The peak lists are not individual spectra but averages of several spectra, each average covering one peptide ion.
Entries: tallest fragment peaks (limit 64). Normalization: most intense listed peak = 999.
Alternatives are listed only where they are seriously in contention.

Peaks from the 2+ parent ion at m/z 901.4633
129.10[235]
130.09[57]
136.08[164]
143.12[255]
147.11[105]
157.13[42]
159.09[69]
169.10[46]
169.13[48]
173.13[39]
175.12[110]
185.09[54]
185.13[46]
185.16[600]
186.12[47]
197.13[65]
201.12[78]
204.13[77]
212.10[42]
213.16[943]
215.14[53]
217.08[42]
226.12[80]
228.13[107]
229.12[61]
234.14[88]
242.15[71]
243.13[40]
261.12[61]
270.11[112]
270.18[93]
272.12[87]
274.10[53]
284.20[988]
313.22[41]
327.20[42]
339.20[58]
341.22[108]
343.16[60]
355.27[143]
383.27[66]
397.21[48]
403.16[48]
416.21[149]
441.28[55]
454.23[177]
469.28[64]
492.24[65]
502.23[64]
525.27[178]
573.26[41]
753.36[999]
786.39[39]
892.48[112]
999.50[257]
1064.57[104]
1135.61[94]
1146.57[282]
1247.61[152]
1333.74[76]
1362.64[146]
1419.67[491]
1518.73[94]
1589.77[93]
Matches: {"LVAVGN[Deamidated]TFVFPMAGYSK": "99%"}
Modified residues: deamidation on N6
Molecular formula: C85H128N18O23S
Share of listed intensity explained: 72%
Species: Escherichia coli
Explained peaks: y1-H2O (129.10); y1-NH3 (130.09); imm(Y) (136.08); y1 (147.11); a2 (185.16); b2 (213.16); int N[Deamidated]T (217.08); int AVG (228.13); y2 (234.14); int VAV (270.18); int VGN[Deamidated] (272.12); int GN[Deamidated]T (274.10); b3 (284.20); int VAVG (327.20); int AVGN[Deamidated] (343.16); a4 (355.27); b4 (383.27); y3 (397.21); y4 (454.23); y5 (525.27); y7 (753.36); y9 (999.50); y10 (1146.57); y11 (1247.61); y12 (1362.64); y13 (1419.67); y14 (1518.73); y15 (1589.77)

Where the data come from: The sample comes from Escherichia coli. The experiment used HCD for fragmentation.